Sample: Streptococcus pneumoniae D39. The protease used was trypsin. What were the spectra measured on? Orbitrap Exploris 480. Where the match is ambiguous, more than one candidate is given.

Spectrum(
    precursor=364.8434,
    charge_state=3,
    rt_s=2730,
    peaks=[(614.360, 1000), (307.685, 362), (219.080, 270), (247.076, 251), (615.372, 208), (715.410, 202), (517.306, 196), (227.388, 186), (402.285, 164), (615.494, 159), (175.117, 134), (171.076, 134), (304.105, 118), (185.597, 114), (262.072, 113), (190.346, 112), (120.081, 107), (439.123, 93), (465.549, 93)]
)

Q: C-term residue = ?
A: Arginine, written R.

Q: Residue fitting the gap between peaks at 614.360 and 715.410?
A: The step is 101.050; threonine (T) has residue mass 101.048 and matches it.

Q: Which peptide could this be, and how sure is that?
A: MDMTPDKVR
Confidence: very strong, 99%

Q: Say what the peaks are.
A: {"y(1)": 175.12, "a(2)": 219.08, "b(2)": 247.08, "y(5)²⁺": 307.69, "y(3)": 402.29, "y(4)": 517.31, "y(5)": 614.36, "y(6)": 715.41}

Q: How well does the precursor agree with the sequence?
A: m/z calculated: 364.8441. Resulting error: -1.8 ppm.

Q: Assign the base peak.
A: The signal at m/z 614.360 is annotated y(5): the last 5 residues (PDKVR), charge 1+.

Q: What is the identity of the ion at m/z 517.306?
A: The identity of the m/z 517.306 peak is y(4): the last 4 residues (DKVR), charge 1+.